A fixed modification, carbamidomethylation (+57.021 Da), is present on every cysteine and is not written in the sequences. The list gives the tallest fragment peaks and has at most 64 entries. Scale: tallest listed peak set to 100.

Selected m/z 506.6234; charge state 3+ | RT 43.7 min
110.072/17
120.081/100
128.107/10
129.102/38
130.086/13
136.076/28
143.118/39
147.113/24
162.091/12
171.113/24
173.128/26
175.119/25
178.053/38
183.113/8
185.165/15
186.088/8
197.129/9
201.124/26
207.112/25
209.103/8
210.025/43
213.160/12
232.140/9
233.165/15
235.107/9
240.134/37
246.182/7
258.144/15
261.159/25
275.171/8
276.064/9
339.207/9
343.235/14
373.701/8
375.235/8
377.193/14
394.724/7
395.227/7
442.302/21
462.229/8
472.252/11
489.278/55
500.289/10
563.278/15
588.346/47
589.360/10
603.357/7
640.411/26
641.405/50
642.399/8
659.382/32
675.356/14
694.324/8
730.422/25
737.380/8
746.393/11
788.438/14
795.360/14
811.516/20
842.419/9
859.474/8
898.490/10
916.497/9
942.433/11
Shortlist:
1. LPAHAIGQAAVNSLR: confident
Molecular formula: C66H112N22O19; Calculated monoisotopic mass: 1516.8474 Da; Error: +0.6 ppm; Matched intensity: 23%; Neutral mass: 1516.848 Da
Explained peaks:
175.119: y1
375.235: y3
489.278: y4
588.346: y5
659.382: y6
730.422: y7
603.357: b6
788.438: b8
394.724: b8^2
859.474: b9
472.252: y4-NH3
377.193: int PAHA
110.072: immonium H
395.227: b8^2 M+1

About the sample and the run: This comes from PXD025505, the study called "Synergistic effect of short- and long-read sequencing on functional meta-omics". Proteins co-extracted from frozen feces (Qiagen AllPrep, APP buffer precipitation); 1 µg run into one SDS gel band, in-gel reduction, alkylation and trypsin digestion; nanoLC-MS/MS with a 120 min gradient on a Q Exactive HF, data-dependent top-10. Conditions of this sample: organism: human gut metagenome; material: feces; clinical group: healthy; extract: protein fraction from sequential DNA/RNA/protein extraction, in-gel tryptic digest. Proteolysis: trypsin. Measurements were performed with Q Exactive HF as the instrument.